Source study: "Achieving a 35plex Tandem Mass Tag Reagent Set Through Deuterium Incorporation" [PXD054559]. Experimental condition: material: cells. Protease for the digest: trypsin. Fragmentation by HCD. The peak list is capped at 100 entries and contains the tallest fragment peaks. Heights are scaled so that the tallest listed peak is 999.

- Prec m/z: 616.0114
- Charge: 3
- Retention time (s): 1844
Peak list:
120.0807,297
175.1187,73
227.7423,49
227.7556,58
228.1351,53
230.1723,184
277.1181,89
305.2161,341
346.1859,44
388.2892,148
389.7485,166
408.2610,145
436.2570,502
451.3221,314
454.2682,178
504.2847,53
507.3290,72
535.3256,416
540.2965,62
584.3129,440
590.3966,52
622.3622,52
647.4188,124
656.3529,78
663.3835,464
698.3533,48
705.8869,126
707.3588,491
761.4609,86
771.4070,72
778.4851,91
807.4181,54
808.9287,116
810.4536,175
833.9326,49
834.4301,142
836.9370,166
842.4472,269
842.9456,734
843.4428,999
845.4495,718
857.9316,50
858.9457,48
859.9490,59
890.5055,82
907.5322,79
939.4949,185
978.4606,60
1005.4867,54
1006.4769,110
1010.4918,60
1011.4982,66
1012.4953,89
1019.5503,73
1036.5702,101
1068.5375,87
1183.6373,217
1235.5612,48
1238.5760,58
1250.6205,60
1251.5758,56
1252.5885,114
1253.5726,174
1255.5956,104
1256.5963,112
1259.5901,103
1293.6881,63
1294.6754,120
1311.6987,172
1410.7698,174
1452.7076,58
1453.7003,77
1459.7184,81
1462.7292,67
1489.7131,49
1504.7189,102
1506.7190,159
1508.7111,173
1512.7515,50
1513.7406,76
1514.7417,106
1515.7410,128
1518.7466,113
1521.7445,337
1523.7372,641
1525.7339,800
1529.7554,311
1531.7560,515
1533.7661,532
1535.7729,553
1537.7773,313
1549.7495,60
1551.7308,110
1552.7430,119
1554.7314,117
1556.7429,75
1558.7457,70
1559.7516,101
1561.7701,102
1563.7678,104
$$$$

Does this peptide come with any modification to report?
Yes, the peptide bears a TMTpro tag on the N-terminus and a TMTpro tag on K10.

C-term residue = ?
Lysine, i.e. K.

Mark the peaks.
b1 (436.26), b3 (663.38), b2 (535.33), intact tag (305.22), y1 (451.32), imm(F) (120.08), y7 (1183.64), b5 (939.49), y5^2 (454.27), b4 (810.45), y9 (1410.77), y8 (1311.70), y4^2 (389.75), a1 (408.26), y9^2 (705.89), y3-17 (647.42), y8-17 (1294.68), y6 (1036.57), y4 (778.49), b6 (1068.54), y4-17 (761.46), y5-17 (890.51), y5 (907.53), y8^2 (656.35), y6-17 (1019.55), a2 (507.33), y8-18 (1293.69), y2-17 (590.40), b9^2 (698.35)

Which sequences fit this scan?
1. (+304.21)-MVQFEENGRK(+304.21) [99%]

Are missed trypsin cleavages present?
1, on the C-terminal side of R9.

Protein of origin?
T-complex protein 1 subunit gamma (CCT3, P49368), residues 182 to 191.

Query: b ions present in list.
b1, b2, b3, b4, b5, b6 and b9.

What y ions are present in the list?
y1, y4, y5, y6, y7, y8 and y9.